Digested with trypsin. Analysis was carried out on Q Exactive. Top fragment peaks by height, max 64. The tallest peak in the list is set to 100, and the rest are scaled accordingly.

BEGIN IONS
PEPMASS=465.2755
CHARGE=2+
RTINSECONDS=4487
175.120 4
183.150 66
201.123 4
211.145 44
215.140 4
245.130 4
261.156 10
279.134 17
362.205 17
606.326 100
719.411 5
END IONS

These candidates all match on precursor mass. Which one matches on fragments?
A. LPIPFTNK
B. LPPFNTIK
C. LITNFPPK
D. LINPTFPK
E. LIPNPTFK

A, that is, LPIPFTNK.

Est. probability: 0.99
What each peak is:
606.326  y5
183.150  a2
211.145  b2
362.205  y3
261.156  y2
719.411  y6
245.130  int PF